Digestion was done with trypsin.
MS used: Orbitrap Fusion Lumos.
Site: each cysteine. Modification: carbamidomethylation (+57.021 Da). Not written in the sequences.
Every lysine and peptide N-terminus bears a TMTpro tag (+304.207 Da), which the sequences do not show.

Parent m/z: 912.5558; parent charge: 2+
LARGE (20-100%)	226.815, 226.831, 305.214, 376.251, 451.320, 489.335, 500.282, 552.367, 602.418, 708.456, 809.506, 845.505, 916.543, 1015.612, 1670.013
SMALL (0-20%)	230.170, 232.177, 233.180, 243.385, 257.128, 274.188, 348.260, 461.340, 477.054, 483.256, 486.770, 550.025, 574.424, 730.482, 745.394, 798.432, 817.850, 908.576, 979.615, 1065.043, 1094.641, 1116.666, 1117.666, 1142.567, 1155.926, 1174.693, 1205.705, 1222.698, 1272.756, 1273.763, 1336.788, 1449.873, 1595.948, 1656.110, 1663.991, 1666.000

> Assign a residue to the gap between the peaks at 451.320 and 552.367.
A gap of 101.047 fits threonine (T), residue mass 101.048.

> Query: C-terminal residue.
The residue is lysine (K).

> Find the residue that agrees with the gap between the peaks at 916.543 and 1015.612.
The separation is 99.069, consistent with valine (V) at residue mass 99.068.

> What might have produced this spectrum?
1) ALIQN[+0.9840]AVTGVTK	0.99

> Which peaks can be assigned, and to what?
305.214 (intact tag) | 348.260 (a1) | 376.251 (b1) | 451.320 (y1) | 461.340 (a2) | 489.335 (b2) | 552.367 (y2) | 574.424 (a3) | 602.418 (b3) | 708.456 (y4) | 730.482 (b4) | 809.506 (y5) | 845.505 (b5) | 908.576 (y6) | 916.543 (b6) | 979.615 (y7) | 1015.612 (b7) | 1094.641 (y8) | 1116.666 (b8) | 1117.666 (b8 M+1) | 1222.698 (y9) | 1272.756 (b10) | 1273.763 (b10 M+1)